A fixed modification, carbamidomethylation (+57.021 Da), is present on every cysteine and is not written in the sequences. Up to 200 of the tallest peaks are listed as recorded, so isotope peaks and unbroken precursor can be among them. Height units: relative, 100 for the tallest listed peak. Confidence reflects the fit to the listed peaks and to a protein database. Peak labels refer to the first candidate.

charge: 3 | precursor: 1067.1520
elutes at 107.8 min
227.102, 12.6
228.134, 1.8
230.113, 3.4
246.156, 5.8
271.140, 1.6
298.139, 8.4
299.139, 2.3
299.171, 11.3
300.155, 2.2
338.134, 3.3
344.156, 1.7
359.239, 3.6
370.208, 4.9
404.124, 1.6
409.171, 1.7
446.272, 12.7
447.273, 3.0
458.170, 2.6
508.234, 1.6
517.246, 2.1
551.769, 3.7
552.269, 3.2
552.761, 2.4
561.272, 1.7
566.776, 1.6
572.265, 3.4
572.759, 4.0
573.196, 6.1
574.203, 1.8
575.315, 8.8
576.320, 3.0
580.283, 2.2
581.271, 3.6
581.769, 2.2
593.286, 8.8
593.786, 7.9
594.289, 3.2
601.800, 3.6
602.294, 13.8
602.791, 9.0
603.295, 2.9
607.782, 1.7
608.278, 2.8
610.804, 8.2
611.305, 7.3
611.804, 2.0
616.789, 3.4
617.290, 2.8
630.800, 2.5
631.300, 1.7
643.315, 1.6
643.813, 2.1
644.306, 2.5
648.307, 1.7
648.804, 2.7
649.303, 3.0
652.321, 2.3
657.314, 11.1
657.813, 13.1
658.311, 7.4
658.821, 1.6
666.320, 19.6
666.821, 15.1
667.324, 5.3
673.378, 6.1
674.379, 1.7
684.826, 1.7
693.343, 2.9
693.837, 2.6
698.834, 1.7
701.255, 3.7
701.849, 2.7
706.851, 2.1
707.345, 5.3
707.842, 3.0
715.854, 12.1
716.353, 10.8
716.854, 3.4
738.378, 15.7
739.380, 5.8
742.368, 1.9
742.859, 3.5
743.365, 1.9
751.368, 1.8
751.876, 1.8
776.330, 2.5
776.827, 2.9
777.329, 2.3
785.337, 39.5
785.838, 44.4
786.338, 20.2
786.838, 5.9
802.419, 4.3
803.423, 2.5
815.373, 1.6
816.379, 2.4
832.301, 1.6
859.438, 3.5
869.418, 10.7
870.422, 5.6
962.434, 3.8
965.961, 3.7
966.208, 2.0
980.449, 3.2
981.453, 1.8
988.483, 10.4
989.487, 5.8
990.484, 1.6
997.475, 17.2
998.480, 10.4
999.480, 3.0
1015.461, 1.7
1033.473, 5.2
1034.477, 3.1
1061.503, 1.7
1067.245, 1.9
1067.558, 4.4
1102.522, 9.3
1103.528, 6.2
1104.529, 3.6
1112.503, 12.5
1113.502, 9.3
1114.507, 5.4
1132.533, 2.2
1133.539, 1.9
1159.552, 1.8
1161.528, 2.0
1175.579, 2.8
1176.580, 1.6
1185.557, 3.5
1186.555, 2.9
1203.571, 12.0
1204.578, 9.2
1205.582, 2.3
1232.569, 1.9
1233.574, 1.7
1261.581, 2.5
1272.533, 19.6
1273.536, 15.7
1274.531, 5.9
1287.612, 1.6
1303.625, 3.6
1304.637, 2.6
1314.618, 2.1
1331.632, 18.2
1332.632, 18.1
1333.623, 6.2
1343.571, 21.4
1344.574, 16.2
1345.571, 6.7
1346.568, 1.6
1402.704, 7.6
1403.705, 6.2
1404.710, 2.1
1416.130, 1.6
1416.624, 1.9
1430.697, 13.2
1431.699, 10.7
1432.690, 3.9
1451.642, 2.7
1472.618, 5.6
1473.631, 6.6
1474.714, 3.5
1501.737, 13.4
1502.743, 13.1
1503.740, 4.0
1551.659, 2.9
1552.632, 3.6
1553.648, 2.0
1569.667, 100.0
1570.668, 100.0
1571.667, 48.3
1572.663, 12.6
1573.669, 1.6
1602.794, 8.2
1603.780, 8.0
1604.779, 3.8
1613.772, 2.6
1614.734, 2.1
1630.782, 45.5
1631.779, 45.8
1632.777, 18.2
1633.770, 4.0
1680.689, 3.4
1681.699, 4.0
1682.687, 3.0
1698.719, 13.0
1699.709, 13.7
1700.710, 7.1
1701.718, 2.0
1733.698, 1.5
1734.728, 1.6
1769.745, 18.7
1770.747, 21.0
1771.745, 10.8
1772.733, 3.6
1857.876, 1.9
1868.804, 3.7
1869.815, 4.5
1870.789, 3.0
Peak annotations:
1569.67 → y13
1570.67 → y13 iso1
1571.67 → y13 iso2
1631.78 → b15 iso1
1630.78 → b15
785.84 → y13 2+ iso1
785.34 → y13 2+
1343.57 → y11
1770.75 → y15 iso1
786.34 → y13 2+ iso2
666.32 → b12 2+
1272.53 → y10
1769.75 → y15
1632.78 → b15 iso2
1331.63 → b12
1332.63 → b12 iso1
997.48 → y8
1344.57 → y11 iso1
738.38 → y6
1273.54 → y10 iso1
666.82 → b12 2+ iso1
602.29 → b11 2+
1699.71 → y14 iso1
1501.74 → b14
1430.70 → b13
657.81 → b12-NH3 2+
1502.74 → b14 iso1
1698.72 → y14
446.27 → y4
227.10 → EP internal
1572.66 → y13 iso3
1112.50 → y9
715.85 → b13 2+
1203.57 → b11
299.17 → b3
657.31 → b12-H2O 2+
1771.75 → y15 iso2
716.35 → b13 2+ iso1
1431.70 → b13 iso1
869.42 → y7
998.48 → y8 iso1
988.48 → b9
1102.52 → b10
1113.50 → y9 iso1
1204.58 → b11 iso1
602.79 → b11 2+ iso1
575.32 → y5
593.29 → b11-H2O 2+
298.14 → AEP internal
1602.79 → a15
593.79 → b11-H2O 2+ iso1
1402.70 → a13
658.31 → b12-NH3 2+ iso1
1700.71 → y14 iso2
1345.57 → y11 iso2
1473.63 → y12 iso1
1403.71 → a13 iso1
1103.53 → b10 iso1
673.38 → b6
573.20 → PEACD internal
786.84 → y13 2+ iso3
1274.53 → y10 iso2
246.16 → y2
989.49 → b9 iso1
739.38 → y6 iso1
1472.62 → y12
870.42 → y7 iso1
1114.51 → y9 iso2
667.32 → b12 2+ iso2
707.35 → b13-NH3 2+
370.21 → b4
1869.82 → y16 iso1
802.42 → b7
1503.74 → b14 iso2
1633.77 → b15 iso3
1681.70 → y14-H2O iso1
1432.69 → b13 iso2
1868.80 → y16
551.77 → b10 2+
701.26 → PEACDQ internal
1772.73 → y15 iso3
1552.63 → y13-NH3
359.24 → y3
1104.53 → b10 iso2
742.86 → b14-NH3 2+
859.44 → b8
1185.56 → b11-H2O
1680.69 → y14-H2O
716.85 → b13 2+ iso2
230.11 → TQ internal
552.27 → b10 2+ iso1
980.45 → y8-NH3
594.29 → b11-H2O 2+ iso2
576.32 → y5 iso1
999.48 → y8 iso2
707.84 → b13-NH3 2+ iso1
447.27 → y4 iso1
1186.56 → b11-H2O iso1
1551.66 → y13-H2O
776.83 → y13-NH3 2+
603.30 → b11 2+ iso2
1175.58 → a11
458.17 → PEAC internal
776.33 → y13-H2O 2+
803.42 → b7 iso1
777.33 → y13-NH3 2+ iso1
1205.58 → b11 iso2
300.16 → VAE internal
1404.71 → a13 iso2
706.85 → b13-H2O 2+
1701.72 → y14 iso3
1553.65 → y13-NH3 iso1
743.37 → b14-NH3 2+ iso1
742.37 → b14-H2O 2+
751.37 → b14 2+
751.88 → b14 2+ iso1
574.20 → PEACD internal iso1
228.13 → QV internal
981.45 → y8-NH3 iso1
344.16 → NTQ internal
674.38 → b6 iso1
990.48 → b9 iso2
271.14 → AQA internal
404.12 → CDQ internal
1176.58 → a11 iso1
1346.57 → y11 iso3
Sequences that fit:
#1 VAQAFREGENTQVAEPEACDQMYESLAR (prob. 99%)
Modified residues: only the fixed ones; Formula: C133H207N39O49S2; Calculated monoisotopic mass: 3198.4346 Da; Error: -0.1 ppm; Share of listed intensity explained: 87%; Bond coverage: 23 of 27; Taxon: Homo sapiens; Observed mass: 3198.434 Da; Residues whose order the peaks leave open: V1-Q3, F5-R6, A27-R28

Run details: Species in the dataset: Homo sapiens and Mus musculus. The digestion used trypsin. Data acquired on Q Exactive.